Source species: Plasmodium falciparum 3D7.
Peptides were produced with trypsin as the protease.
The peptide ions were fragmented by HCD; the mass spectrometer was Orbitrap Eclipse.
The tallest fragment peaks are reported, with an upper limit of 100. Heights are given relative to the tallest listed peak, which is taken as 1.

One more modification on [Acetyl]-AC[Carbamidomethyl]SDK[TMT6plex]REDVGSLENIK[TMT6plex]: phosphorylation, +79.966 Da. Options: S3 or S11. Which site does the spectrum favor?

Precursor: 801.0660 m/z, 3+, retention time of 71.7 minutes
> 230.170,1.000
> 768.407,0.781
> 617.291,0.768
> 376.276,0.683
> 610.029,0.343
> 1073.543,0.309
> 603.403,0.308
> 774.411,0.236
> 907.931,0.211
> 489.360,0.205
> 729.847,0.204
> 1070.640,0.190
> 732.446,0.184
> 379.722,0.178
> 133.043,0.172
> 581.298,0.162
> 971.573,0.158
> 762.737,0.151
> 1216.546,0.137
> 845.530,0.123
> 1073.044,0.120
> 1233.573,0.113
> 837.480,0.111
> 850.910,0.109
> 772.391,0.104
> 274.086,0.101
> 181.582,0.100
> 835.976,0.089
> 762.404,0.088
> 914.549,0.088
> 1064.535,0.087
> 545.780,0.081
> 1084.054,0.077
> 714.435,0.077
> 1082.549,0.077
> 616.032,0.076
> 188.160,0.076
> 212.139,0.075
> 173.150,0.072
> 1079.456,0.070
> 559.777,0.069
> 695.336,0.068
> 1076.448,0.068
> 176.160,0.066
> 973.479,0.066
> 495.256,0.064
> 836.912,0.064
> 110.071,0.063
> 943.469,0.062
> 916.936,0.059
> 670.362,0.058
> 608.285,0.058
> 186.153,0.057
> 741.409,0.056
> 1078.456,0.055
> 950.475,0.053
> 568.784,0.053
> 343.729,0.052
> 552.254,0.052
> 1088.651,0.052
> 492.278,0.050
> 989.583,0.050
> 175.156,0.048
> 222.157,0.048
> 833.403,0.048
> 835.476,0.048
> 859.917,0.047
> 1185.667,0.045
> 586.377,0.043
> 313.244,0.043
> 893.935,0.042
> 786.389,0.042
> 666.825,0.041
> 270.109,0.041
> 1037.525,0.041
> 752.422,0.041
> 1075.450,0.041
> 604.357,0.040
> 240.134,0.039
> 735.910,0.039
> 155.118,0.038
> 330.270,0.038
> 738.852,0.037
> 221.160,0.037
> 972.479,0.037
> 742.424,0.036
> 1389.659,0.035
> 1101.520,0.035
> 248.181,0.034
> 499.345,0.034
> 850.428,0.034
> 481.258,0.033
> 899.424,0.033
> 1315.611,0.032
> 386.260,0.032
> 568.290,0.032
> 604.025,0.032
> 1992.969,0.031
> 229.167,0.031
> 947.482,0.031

The ion evidence from b7(2+) at 559.777, b8(2+) at 617.291 and b8 at 1233.573 matches a modified S11 and not a modification on S3. Result: site S11, [Acetyl]-AC[Carbamidomethyl]SDK[TMT6plex]REDVGS[Phospho]LENIK[TMT6plex].

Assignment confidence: near certain, 98%
Peak annotations: 133.043 imm. C(cam); 230.170 intact tag; 274.086 b2; 376.276 y1; 489.360 y2; 495.256 b6(2+); 559.777 b7(2+); 586.377 y3-NH3; 603.403 y3; 608.285 b8-H2O(2+); 617.291 b8(2+); 666.825 b9(2+); 695.336 b10(2+); 714.435 y4-H2O; 729.847 b11-H3PO4(2+); 732.446 y4; 735.910 y11-H3PO4(2+); 768.407 precursor-H3PO4(3+); 786.389 b12-H3PO4(2+); 833.403 b5; 845.530 y5; 850.910 b13-H3PO4(2+); 907.931 b14-H3PO4(2+); 914.549 y6-H3PO4; 971.573 y7-H3PO4; 972.479 b6-NH3; 1070.640 y8-H3PO4; 1101.520 b7-NH3; 1185.667 y9-H3PO4; 1216.546 b8-NH3; 1233.573 b8; 1315.611 b9-NH3; 1389.659 b10